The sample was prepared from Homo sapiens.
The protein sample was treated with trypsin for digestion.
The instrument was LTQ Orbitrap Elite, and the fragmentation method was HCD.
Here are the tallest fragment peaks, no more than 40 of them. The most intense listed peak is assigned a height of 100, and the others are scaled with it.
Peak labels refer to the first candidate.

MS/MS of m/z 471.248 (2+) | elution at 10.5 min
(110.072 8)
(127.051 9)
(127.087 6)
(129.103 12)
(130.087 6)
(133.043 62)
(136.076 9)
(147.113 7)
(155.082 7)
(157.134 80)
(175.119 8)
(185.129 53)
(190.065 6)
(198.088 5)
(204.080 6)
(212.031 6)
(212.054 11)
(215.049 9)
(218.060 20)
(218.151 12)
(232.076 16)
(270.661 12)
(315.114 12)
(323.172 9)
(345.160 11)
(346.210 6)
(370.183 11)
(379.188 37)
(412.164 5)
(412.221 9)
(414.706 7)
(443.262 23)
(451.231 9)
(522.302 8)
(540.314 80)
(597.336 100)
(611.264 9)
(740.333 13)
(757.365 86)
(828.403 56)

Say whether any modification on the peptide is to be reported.
Yes, modified as follows: carbamidomethylation on C3.

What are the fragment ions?
y6 = 597.336, y7 = 757.365, y5 = 540.314, a2 = 157.134, imm C(cam) = 133.043, y8 = 828.403, b2 = 185.129, y7^2+ = 379.188, y4 = 443.262, int C[Carbamidomethyl]G = 218.060, int AC[Carbamidomethyl] = 232.076, y7-NH3 = 740.333, y5^2+ = 270.661, y2 = 218.151, int C[Carbamidomethyl]GP = 315.114, y1-H2O = 129.103, b3 = 345.160, int PPQ = 323.172, y8^2+ = 414.706, y1 = 147.113, int GP = 155.082, int GP-CO = 127.087, int C[Carbamidomethyl]G-CO = 190.065, y1-NH3 = 130.087, int AC[Carbamidomethyl]-CO = 204.080, y3 = 346.210, int C[Carbamidomethyl]GPP = 412.164

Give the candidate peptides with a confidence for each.
IAC[Carbamidomethyl]GPPQAK
Match probability: 99%

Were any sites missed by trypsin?
Missed cleavages: none.

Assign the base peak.
Peak m/z 597.336 -> y6: the last 6 residues (GPPQAK), charge 1+.